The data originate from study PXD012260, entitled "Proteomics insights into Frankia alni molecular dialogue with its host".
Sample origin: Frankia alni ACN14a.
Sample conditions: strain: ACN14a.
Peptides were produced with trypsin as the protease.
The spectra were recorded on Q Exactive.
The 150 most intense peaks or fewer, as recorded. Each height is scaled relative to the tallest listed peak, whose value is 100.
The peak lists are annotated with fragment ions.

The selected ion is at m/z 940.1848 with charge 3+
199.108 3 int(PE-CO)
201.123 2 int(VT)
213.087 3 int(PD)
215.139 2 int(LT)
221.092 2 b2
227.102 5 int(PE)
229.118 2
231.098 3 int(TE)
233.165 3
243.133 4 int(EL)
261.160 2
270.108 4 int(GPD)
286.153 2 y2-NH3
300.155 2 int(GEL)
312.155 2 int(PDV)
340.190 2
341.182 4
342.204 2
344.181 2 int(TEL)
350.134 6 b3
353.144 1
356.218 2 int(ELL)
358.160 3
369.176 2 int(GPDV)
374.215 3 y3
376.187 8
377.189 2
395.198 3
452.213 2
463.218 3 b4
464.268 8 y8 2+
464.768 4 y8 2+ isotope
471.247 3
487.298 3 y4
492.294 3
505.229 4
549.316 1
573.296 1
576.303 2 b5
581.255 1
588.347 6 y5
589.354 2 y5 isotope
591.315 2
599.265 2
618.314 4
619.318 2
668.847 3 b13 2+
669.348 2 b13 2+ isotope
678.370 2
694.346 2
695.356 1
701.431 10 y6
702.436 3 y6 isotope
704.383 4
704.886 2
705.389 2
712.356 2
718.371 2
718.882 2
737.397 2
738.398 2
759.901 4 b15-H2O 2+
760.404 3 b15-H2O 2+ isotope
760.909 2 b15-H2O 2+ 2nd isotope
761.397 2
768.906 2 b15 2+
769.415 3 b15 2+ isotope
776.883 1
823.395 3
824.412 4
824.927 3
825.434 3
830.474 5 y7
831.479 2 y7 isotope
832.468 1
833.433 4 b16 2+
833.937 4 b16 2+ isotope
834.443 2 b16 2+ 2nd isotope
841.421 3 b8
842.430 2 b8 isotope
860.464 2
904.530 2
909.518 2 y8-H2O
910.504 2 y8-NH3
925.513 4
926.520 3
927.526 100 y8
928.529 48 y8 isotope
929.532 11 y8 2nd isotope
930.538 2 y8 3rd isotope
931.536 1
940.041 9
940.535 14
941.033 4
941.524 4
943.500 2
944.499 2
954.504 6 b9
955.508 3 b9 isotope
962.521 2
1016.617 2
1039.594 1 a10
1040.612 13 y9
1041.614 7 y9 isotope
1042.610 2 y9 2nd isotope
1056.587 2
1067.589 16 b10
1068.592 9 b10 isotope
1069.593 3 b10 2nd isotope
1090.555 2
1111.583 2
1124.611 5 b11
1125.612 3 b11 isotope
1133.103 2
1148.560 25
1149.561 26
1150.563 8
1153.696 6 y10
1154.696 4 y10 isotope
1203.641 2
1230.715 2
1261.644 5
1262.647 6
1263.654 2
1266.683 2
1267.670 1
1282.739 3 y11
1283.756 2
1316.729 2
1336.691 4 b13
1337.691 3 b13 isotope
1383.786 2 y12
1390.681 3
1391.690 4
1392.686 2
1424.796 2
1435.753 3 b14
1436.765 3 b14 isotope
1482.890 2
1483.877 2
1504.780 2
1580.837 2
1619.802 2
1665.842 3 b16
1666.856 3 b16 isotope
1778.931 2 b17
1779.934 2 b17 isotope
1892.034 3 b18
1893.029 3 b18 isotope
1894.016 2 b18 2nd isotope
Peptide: YGELLGAHLIGPDVTELLPELTLAQR (confident)
Chemical formula: C128H208N32O39; Mass error: +1.7 ppm; Matched intensity: 61%; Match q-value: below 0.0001; Protein match: Dihydrolipoyl dehydrogenase (lpd, Q0RJR2); Residues the ladder does not order: Y1-G2, G6-H8, P12-D13, A24-R26